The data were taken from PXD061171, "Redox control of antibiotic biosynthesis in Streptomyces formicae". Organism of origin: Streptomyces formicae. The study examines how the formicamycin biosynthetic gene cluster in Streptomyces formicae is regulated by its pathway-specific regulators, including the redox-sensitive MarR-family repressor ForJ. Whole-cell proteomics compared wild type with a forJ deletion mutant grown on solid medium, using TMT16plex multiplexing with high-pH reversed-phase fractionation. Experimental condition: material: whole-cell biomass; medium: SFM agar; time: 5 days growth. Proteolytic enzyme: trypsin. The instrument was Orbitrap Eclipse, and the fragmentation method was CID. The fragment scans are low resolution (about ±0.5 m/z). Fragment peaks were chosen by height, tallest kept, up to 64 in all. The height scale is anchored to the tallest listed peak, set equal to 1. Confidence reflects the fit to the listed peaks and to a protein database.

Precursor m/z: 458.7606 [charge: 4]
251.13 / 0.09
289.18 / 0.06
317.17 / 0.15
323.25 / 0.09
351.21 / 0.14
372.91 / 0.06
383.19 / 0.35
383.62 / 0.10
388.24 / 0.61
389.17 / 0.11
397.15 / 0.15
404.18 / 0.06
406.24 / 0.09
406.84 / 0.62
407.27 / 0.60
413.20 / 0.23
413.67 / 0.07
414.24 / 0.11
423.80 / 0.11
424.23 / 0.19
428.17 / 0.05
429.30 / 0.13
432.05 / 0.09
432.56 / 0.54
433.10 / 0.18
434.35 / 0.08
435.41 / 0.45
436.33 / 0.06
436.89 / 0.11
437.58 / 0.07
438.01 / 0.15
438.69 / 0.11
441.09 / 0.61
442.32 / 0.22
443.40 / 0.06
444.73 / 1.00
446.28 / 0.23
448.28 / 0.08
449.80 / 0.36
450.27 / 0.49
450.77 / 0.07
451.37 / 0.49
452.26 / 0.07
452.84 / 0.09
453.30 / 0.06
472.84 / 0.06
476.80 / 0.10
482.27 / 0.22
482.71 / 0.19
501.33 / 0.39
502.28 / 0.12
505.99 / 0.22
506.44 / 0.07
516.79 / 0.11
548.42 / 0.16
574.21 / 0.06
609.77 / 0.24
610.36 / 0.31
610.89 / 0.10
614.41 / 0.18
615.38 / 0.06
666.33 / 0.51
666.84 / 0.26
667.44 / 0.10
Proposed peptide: [+304.2071]-HRPAEHDALLAAAR [99%]
Chemical formula: C73[13C]7H131N25[15N]2O22
Monoisotopic mass: 1831.0138 Da
Matched intensity: 29%
Organism: Streptomyces formicae
Ion assignments:
251.13 / 0.09 (?)
289.18 / 0.06 (?)
317.17 / 0.15 (y3)
323.25 / 0.09 (?)
351.21 / 0.14 (?)
372.91 / 0.06 (?)
383.19 / 0.35 (?)
383.62 / 0.10 (?)
388.24 / 0.61 (y4)
389.17 / 0.11 (y4 isotope)
397.15 / 0.15 (?)
404.18 / 0.06 (?)
406.24 / 0.09 (?)
406.84 / 0.62 (?)
407.27 / 0.60 (b8^3+)
413.20 / 0.23 (?)
413.67 / 0.07 (?)
414.24 / 0.11 (?)
423.80 / 0.11 (?)
424.23 / 0.19 (?)
428.17 / 0.05 (?)
429.30 / 0.13 (?)
432.05 / 0.09 (?)
432.56 / 0.54 (?)
433.10 / 0.18 (?)
434.35 / 0.08 (?)
435.41 / 0.45 (?)
436.33 / 0.06 (?)
436.89 / 0.11 (?)
437.58 / 0.07 (?)
438.01 / 0.15 (?)
438.69 / 0.11 (?)
441.09 / 0.61 (?)
442.32 / 0.22 (?)
443.40 / 0.06 (?)
444.73 / 1.00 (b9^3+)
446.28 / 0.23 (?)
448.28 / 0.08 (b5^2+)
449.80 / 0.36 (?)
450.27 / 0.49 (?)
450.77 / 0.07 (?)
451.37 / 0.49 (?)
452.26 / 0.07 (?)
452.84 / 0.09 (?)
453.30 / 0.06 (?)
472.84 / 0.06 (?)
476.80 / 0.10 (?)
482.27 / 0.22 (?)
482.71 / 0.19 (?)
501.33 / 0.39 (y5)
502.28 / 0.12 (y5 isotope)
505.99 / 0.22 (?)
506.44 / 0.07 (?)
516.79 / 0.11 (b6^2+)
548.42 / 0.16 (?)
574.21 / 0.06 (?)
609.77 / 0.24 (?)
610.36 / 0.31 (?)
610.89 / 0.10 (?)
614.41 / 0.18 (y6)
615.38 / 0.06 (y6 isotope)
666.33 / 0.51 (b9^2+)
666.84 / 0.26 (?)
667.44 / 0.10 (?)